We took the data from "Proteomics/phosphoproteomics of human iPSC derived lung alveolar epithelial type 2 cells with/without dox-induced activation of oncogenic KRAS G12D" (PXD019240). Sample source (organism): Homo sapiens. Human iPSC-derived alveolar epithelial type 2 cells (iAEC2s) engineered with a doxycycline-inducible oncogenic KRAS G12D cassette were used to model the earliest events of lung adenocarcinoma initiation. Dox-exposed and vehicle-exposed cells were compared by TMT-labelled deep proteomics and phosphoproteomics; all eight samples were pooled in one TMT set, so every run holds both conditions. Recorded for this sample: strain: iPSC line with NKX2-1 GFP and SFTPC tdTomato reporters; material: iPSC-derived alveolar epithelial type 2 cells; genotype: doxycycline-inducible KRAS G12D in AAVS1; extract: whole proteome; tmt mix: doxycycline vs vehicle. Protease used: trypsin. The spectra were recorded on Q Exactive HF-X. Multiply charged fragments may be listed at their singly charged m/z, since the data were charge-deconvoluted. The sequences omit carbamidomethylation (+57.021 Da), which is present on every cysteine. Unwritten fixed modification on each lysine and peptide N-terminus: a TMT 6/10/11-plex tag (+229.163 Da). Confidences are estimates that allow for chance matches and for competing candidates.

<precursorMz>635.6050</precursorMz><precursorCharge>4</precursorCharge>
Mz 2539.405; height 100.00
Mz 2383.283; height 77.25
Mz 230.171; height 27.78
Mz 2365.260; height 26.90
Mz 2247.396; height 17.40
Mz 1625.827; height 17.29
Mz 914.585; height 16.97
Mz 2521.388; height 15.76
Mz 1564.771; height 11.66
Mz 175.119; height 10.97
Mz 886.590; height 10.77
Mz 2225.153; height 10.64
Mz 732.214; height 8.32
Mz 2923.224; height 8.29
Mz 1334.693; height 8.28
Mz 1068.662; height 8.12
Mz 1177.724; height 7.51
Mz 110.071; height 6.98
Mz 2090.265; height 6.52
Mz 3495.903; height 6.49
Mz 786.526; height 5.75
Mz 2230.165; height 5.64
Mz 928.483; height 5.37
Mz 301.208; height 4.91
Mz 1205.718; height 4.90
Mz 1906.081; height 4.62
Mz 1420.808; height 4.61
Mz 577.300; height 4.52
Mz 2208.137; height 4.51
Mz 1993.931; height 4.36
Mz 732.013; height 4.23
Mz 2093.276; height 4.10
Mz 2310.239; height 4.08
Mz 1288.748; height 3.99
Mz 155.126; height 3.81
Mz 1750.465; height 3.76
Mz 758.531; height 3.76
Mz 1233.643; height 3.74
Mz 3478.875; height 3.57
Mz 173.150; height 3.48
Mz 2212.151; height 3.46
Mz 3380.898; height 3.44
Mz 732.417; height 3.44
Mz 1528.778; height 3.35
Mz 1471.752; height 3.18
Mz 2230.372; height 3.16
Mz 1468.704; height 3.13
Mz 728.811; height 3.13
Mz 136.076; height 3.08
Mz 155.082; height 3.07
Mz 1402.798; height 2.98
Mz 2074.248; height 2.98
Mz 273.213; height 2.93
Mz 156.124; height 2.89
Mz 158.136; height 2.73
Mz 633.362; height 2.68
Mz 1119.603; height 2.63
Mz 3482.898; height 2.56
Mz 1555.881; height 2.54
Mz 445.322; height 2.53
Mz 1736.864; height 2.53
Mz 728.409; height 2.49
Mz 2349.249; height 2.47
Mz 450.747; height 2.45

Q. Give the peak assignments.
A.
110.07	Imm-H
136.08	Imm-Y
175.12	y_1+
230.17	whole tag
273.21	a_1+
301.21	b_1+
758.53	a_3+
786.53	b_3+
886.59	a_4+
914.59	b_4+
1068.66	b_6+
1119.60	y_7+
1177.72	a_7+
1205.72	b_7+
1233.64	y_8+
1288.75	b_8-H2O+
1334.69	y_9+
1402.80	b_9-H2O+
1420.81	b_9+
1471.75	y_10+
1528.78	y_11+
1625.83	y_12+
1736.86	y_13-NH3+
2539.41	precursor+

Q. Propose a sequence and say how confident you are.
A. AQKQPGHTNYSSYSKR (99%)

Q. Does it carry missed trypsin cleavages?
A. After K3 and K15; 2 in total.

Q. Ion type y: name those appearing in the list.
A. y1, y7, y8, y9, y10, y11 and y12.

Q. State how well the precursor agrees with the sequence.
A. The computed m/z is 635.6051; the error is therefore -0.1 ppm.